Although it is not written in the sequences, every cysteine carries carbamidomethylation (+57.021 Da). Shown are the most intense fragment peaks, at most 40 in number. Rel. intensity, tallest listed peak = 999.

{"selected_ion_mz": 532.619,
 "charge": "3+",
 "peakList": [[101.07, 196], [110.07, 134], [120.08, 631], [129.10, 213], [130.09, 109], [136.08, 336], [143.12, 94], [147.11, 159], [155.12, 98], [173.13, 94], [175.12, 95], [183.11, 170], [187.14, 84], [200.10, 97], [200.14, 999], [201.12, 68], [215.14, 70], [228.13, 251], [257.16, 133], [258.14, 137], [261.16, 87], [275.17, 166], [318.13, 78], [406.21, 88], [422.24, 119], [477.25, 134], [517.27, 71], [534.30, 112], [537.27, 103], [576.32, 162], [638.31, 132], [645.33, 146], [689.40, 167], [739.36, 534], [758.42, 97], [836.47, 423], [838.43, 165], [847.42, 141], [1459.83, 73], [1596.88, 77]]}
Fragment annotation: 147.11: y1, 275.17: y2, 422.24: y3, 537.27: y4, 638.31: y5, 739.36: y6, 838.43: y7, 517.27: b5, 645.33: b6, 758.42: b7, 129.10: y1-H2O, 130.09: y1-NH3, 257.16: y2-H2O, 258.14: y2-NH3, 318.13: int TTD, 101.07: immonium Q, 120.08: immonium F
Top hit: FGIQAQLVTTDFQK
Reliability: 98%
Formula: C73H114N18O22 | Calculated mass: 1594.8355 Da | Matched intensity: 44% | Species: Danio rerio | Neutral mass: 1594.835 Da

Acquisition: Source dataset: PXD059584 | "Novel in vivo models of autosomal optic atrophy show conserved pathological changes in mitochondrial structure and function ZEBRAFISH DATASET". The sample analysed here came from Danio rerio. Experimental condition: material: larval heads. Enzyme used for proteolysis: trypsin. Spectra from Q Exactive. Fragment m/z values are singly charged equivalents where a charge could be assigned, and as recorded otherwise.